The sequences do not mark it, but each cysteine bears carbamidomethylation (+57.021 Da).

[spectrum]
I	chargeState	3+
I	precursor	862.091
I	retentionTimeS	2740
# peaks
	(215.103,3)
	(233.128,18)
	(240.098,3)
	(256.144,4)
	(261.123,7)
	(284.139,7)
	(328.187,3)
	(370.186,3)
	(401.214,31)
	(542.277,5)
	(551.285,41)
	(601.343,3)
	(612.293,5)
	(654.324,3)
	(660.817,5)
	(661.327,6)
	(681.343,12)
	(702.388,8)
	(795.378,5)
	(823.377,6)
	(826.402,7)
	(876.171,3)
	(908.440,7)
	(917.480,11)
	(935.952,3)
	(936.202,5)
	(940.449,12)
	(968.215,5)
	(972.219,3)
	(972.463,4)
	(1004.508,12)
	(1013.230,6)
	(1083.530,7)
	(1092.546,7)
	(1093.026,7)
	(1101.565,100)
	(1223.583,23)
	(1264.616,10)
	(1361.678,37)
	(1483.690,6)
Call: TGK[GG]PEAQGGPWPYPSSQTQQAVR 90%
Modified residues: a diglycine remnant of ubiquitin on K3 | Calculated mass: 2583.2466 Da | Share of listed intensity explained: 83% | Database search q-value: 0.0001 | Source protein: Disabled homolog 2 (Dab2, P98078) | Measured neutral mass: 2583.251 Da
Peak assignments: int(PY-CO) at 233.128 | int(PW-CO) at 256.144 | int(PY) at 261.123 | int(PW) at 284.139 | b3+ at 401.214 | y10-H2O++ at 542.277 | y10++ at 551.285 | y5+ at 601.343 | b11++ at 612.293 | b12++ at 660.817 | y12++ at 681.343 | y6+ at 702.388 | b7+ at 826.402 | y8+ at 917.480 | b9+ at 940.449 | y9+ at 1004.508 | y20-H2O++ at 1083.530 | y10+ at 1101.565 | b11+ at 1223.583 | y11+ at 1264.616 | y12+ at 1361.678 | b13+ at 1483.690

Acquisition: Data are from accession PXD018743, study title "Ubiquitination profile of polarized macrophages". Organism(s): Mus musculus. The sample: material: macrophages; treatment: vehicle (PBS); extract: K-ε-GG ubiquitin remnant peptide enrichment. Enzymatic digestion was performed using trypsin. Fragmentation by HCD; spectra measured on Q Exactive.